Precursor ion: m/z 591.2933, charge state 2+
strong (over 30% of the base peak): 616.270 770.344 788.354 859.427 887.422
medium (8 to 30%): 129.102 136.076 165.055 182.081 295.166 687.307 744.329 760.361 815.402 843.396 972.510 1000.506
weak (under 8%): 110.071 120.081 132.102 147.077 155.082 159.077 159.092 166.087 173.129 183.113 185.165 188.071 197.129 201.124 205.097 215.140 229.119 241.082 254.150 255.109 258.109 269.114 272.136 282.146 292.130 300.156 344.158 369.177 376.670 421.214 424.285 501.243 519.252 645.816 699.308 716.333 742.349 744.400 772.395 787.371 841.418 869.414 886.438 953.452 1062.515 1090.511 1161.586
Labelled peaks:
- 182.08: y1
- 295.17: y2
- 272.14: b2
- 501.24: b5
- 616.27: b6
- 687.31: b7
- 344.16: b7 2+
- 788.35: b8
- 887.42: b9
- 1000.51: b10
- 255.11: b2-NH3
- 770.34: b8-H2O
- 869.41: b9-H2O
- 760.36: a8
- 859.43: a9
- 972.51: a10
- 159.08: int(TG)
- 173.13: int(TV-CO)
- 183.11: int(TV-H2O)
- 201.12: int(TV)
- 258.11: int(ADA)
- 136.08: immonium Y
Shortlist:
1) DRTGADATVIY, confident
Formula: C50H80N14O19
Calculated mass: 1180.5724 Da
Explained intensity: 76%
Bond coverage: 7 of 10
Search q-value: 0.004
From protein: Succinate--CoA ligase [ADP/GDP-forming] subunit alpha, mitochondrial (sucl-2, O02642)
Neutral mass: 1180.572 Da
Termini: one end was not made by the enzyme
Residues whose order the peaks leave open: D1-R2, T3-A5

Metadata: This one is from Caenorhabditis elegans. Experimental condition: strain: syp-4::ha(ie29); gfp::cosa-1(meIs8); genotype: HA-tagged SYP-4, GFP-tagged COSA-1; material: meiotic nuclei from germline; time: young adult (48 hours after L1); medium: peptone-enriched nematode growth medium with E. coli OP50; treatment: bait: anti-HA antibody (SYP-4::HA); extract: anti-HA immunoprecipitation, in-gel digestion. Proteins were cut into peptides with chymotrypsin.